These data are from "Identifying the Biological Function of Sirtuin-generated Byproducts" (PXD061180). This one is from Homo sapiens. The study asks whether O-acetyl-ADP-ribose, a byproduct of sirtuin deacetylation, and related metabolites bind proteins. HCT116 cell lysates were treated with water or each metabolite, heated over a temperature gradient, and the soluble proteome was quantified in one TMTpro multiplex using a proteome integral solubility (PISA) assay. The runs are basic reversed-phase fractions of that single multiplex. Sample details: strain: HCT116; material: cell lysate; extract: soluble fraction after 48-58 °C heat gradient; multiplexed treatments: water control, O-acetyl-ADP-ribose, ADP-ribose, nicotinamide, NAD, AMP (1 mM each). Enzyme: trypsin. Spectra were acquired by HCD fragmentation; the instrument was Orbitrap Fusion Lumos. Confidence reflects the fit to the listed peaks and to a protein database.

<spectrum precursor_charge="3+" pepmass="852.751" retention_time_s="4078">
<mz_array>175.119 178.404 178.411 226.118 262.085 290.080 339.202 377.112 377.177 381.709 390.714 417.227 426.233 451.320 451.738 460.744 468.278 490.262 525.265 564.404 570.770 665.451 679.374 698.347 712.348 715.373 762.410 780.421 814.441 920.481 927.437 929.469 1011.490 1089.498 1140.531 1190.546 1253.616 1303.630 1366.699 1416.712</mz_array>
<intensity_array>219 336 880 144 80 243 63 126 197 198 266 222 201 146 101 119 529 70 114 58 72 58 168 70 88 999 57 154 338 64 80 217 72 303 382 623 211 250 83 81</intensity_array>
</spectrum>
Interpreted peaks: 175.12 -> y1 | 377.18 -> y3 | 490.26 -> y4 | 715.37 -> y6 | 814.44 -> y7 | 929.47 -> y8 | 1089.50 -> y9 | 1190.55 -> y10 | 1303.63 -> y11 | 1416.71 -> y12 | 468.28 -> b1 | 679.37 -> b3 | 780.42 -> b4 | 1011.49 -> b6 | 1140.53 -> b7 | 1253.62 -> b8 | 1366.70 -> b9 | 698.35 -> y6-NH3 | 762.41 -> b4-H2O | 226.12 -> internal PQ | 262.09 -> internal TC(+57.02) | 290.08 -> internal C(+57.02)E | 339.20 -> internal PQI | 377.11 -> internal TC(+57.02)D | 426.23 -> internal PQIS
Ranked matches:
1. (+304.21)-YPNTAC(+57.02)ELLTC(+57.02)DVPQISDR (99%)
Modifications: a TMTpro tag on the N-terminus, carbamidomethylation on C6 and carbamidomethylation on C11 | Elemental formula: C102[13C]7H175N27[15N]2O37S2 | Explained intensity: 68% | Bonds covered: 14 of 18 | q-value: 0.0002 | From protein: Serine/threonine-protein phosphatase 6 regulatory subunit 2 (PPP6R2, O75170) | Residues: 77-95 | Organism: Homo sapiens | Residues whose order the peaks leave open: P2-N3, A5-C6, P14-Q15, S17-D18